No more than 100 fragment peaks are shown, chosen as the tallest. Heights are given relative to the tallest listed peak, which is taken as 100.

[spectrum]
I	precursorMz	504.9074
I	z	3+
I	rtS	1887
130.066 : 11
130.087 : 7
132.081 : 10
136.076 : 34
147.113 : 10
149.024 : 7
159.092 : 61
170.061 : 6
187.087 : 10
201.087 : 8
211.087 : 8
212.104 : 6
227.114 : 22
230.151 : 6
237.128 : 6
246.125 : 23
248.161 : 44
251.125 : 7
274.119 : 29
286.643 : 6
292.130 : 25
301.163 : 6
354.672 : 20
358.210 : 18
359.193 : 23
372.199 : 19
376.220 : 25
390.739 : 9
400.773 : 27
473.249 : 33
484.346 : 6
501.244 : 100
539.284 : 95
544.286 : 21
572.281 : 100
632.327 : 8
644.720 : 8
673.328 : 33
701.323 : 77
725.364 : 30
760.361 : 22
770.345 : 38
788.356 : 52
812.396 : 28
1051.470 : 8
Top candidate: (+57.02)-SRAEAESWYQTK
Chance of being right: 75%
Neutral mass: 1511.700 Da
Peak identities: 572.281: b5; 501.244: b4; 539.284: y4; 701.323: b6; 159.092: imm. W; 788.356: b7; 248.161: y2; 770.345: b7-H2O; 136.076: imm. Y; 473.249: a4; 673.328: a6; 725.364: y5; 274.119: internal SW; 812.396: y6; 292.130: internal YQ; 376.220: y3; 246.125: internal SW-CO; 359.193: y3-NH3; 760.361: a7; 544.286: a5; 354.672: y5-NH3^2+; 372.199: b3; 358.210: y3-H2O; 147.113: y1; 201.087: internal AE; 130.087: y1-NH3; 251.125: b4^2+; 230.151: y2-H2O; 301.163: b2; 286.643: b5^2+

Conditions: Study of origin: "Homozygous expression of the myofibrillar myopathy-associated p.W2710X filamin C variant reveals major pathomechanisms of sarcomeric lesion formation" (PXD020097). The sample under study is from Mus musculus. Sample conditions: material: soleus muscle fiber sarcoplasm, laser-microdissected; extract: tryptic digest. Proteolytic enzyme: trypsin. Acquisition instrument: Q Exactive.